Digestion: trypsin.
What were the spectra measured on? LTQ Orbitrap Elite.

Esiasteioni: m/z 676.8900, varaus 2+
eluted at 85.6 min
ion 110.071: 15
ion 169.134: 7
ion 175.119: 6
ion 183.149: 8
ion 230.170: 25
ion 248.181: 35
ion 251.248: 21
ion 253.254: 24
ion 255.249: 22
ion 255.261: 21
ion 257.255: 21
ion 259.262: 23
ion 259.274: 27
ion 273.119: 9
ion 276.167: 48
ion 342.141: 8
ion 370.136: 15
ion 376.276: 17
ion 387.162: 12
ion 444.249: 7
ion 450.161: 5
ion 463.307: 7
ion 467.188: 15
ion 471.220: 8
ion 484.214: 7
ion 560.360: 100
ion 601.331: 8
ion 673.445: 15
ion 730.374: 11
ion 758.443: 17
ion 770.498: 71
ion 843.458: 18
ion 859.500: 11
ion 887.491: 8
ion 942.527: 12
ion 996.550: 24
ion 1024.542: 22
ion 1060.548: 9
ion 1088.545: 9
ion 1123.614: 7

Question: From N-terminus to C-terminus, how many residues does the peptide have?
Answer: 11 amino acid residues.

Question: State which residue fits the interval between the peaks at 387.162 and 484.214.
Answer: The gap amounts to 97.052; the matching residue is proline (P) at residue mass 97.053.

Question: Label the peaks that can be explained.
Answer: 376.276 is y1, 463.307 is y2, 560.360 is y3, 673.445 is y4, 770.498 is y5, 273.119 is b3, 387.162 is b4, 484.214 is b5, 370.136 is b4-NH3, 467.188 is b5-NH3, 230.170 is tag ion

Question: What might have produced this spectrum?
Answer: TGNNPVPLPSK[+229.1629]
Conf.: 0.99

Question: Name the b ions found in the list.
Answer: b3, b4 and b5.

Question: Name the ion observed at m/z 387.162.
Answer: The signal at m/z 387.162 is annotated b4: the first 4 residues (TGNN), charge 1+.